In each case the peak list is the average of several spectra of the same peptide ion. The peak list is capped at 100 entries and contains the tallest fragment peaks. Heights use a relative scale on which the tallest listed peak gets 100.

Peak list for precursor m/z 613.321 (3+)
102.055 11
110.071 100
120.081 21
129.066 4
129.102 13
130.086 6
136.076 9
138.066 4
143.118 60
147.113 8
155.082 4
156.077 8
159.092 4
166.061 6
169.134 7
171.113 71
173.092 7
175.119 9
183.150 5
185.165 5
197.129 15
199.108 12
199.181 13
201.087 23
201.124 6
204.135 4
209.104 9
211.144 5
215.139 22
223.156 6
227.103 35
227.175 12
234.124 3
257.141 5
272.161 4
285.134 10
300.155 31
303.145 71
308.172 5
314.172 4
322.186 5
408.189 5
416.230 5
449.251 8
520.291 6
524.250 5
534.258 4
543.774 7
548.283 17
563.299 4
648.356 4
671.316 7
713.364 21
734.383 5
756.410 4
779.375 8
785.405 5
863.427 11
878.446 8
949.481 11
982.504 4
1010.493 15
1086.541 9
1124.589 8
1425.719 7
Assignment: VAEIPELHAVSEFIHF
Estimated confidence: very high, 99%
Cleavages seen: 10 of 15; Source protein: Adenylosuccinate lyase (purB, P0AB89); Position in protein: 104-119; Residues the ladder does not order: V1-A2, P5-L7, S11-E12, H15-F16
Peak labels: [(303.15, "y2"), (416.23, "y3"), (563.30, "y4"), (779.38, "y6"), (878.45, "y7"), (949.48, "y8"), (1086.54, "y9"), (543.77, "y9²⁺"), (1425.72, "y12"), (713.36, "y12²⁺"), (171.11, "b2"), (300.16, "b3"), (285.13, "y2-H2O"), (143.12, "a2"), (272.16, "a3"), (173.09, "internal AE-CO"), (183.15, "internal IP-CO"), (199.11, "internal PE-CO"), (201.09, "internal AE"), (209.10, "internal HA"), (211.14, "internal IP"), (227.10, "internal PE"), (308.17, "internal HAV"), (314.17, "internal AEI"), (322.19, "internal LHA"), (548.28, "internal PELHA"), (102.06, "immonium E"), (110.07, "immonium H"), (120.08, "immonium F")]

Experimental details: The sample under study is from Escherichia coli. The experiment used HCD for fragmentation.